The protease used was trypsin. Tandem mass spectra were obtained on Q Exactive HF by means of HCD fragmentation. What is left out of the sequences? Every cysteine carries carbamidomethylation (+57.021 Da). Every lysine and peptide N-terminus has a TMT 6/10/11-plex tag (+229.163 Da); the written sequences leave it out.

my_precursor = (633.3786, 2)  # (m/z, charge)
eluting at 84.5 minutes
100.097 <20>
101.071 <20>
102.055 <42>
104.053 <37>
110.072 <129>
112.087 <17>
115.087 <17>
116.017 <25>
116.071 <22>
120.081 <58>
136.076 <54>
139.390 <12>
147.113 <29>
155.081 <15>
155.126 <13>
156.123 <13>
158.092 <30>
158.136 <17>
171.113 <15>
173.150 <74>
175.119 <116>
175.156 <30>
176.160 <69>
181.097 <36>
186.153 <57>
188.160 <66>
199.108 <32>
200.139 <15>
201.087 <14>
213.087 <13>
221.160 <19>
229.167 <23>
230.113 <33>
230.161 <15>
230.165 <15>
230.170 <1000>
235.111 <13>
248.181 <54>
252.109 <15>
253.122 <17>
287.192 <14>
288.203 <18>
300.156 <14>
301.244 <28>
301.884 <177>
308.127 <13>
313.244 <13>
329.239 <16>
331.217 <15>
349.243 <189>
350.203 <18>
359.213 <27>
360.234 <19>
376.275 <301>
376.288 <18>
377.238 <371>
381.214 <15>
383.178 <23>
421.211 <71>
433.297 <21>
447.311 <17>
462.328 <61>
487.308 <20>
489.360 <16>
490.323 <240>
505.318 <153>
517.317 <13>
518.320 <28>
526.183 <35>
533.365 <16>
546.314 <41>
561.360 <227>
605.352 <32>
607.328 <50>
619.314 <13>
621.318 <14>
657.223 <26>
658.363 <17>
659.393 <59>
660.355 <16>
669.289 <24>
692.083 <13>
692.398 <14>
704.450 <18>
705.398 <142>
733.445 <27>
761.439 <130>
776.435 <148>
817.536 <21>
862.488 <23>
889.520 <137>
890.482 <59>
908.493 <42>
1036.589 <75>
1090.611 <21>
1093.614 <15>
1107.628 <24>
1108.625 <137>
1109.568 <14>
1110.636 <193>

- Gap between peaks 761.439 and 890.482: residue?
  The spacing comes out at 129.043. That corresponds to glutamate (E), residue mass 129.043.

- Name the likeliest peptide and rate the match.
  1. FLAAEEK: 90%

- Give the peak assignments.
  102.055 (E immonium), 120.081 (F immonium), 230.170 (intact tag), 349.243 (a1), 376.275 (y1), 377.238 (b1), 462.328 (a2), 487.308 (y2-H2O), 490.323 (b2), 505.318 (y2), 533.365 (a3), 561.360 (b3), 705.398 (y4), 733.445 (a5), 761.439 (b5), 776.435 (y5), 862.488 (a6), 889.520 (y6), 890.482 (b6)

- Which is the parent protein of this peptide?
  ADP-ribosylhydrolase like 1 (Adprhl1, A0A0N4SVK8), residues 511 to 517.

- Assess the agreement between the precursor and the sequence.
  m/z calculated: 633.3789. Resulting error: -0.5 ppm.

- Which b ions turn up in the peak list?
  b1, b2, b3, b5 and b6.

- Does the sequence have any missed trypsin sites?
  No missed cleavages.